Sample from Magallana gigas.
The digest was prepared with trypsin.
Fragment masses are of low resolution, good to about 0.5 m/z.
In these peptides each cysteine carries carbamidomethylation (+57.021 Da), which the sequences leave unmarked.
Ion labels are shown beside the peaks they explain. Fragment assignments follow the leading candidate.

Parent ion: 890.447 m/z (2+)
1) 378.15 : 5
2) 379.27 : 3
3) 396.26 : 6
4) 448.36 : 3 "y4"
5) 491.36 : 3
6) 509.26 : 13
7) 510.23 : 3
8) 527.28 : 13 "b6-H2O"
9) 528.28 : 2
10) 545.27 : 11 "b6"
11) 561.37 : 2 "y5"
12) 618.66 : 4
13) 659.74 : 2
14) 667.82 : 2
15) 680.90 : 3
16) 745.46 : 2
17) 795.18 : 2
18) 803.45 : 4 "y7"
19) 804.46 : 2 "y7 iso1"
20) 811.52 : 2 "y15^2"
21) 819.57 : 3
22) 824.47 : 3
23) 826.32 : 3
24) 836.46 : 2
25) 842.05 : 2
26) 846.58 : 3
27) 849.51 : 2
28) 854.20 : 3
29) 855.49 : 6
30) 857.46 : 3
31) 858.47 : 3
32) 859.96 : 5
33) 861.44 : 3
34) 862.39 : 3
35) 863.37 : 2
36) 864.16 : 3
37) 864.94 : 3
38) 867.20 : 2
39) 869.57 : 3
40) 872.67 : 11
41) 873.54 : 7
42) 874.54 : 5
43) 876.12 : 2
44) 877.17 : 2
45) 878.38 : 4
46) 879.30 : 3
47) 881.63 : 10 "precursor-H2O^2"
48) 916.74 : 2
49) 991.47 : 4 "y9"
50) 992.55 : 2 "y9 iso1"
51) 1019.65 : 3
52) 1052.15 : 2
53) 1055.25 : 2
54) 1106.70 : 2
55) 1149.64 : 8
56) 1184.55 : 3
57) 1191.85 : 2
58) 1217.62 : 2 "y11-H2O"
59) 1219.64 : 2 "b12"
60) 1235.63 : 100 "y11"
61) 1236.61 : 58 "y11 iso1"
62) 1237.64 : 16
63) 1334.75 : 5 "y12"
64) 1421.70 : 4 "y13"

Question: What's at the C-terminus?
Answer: R = arginine.

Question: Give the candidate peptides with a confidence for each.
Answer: ASSLSVPFTSNQIESGR
Match probability: 0.99
Other contenders: none

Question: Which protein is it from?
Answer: Metal transporter CNNM2 (CGI_10025747, K1QX39), residues 988 to 1004 (other genes whose proteins hold it: 1).

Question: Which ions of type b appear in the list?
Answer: b6 and b12.